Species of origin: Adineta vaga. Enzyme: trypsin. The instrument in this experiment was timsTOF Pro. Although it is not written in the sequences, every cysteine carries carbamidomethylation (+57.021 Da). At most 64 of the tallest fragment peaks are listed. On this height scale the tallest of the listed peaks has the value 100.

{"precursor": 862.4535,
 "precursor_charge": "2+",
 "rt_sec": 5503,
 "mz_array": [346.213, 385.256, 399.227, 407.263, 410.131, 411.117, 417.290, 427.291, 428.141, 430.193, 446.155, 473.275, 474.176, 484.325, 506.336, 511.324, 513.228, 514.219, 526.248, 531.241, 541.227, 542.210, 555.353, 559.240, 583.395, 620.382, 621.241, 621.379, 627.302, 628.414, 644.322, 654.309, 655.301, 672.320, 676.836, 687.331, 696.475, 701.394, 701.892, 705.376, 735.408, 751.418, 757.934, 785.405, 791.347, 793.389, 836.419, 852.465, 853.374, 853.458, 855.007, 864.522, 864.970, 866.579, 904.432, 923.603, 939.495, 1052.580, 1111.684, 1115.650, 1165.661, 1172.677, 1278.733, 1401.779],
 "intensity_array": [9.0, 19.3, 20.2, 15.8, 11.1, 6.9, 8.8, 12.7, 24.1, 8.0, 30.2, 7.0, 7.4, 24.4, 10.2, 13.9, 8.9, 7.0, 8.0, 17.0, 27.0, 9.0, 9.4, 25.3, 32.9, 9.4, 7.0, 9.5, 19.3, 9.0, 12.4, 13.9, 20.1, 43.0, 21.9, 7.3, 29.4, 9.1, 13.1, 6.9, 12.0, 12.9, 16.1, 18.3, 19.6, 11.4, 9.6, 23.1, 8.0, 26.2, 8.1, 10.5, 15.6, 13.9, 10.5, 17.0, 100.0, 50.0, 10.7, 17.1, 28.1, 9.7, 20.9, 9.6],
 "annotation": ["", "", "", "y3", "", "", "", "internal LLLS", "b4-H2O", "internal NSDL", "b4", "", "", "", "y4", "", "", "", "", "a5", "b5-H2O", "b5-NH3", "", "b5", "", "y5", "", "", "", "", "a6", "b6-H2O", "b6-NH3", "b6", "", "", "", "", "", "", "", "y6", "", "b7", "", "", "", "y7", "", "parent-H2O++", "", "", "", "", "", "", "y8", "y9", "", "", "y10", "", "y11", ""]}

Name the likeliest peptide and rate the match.
ENSDLLLSTMNVFIK, confident, 99%

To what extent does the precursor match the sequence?
That is an error of +3.6 ppm, since the calculated m/z is 862.4504.

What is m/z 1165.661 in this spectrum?
The peak at m/z 1165.661 belongs to y10, i.e. the last 10 residues (LLSTMNVFIK), charge 1+.

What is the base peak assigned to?
m/z 939.495, ion y8, the last 8 residues (STMNVFIK), charge 1+.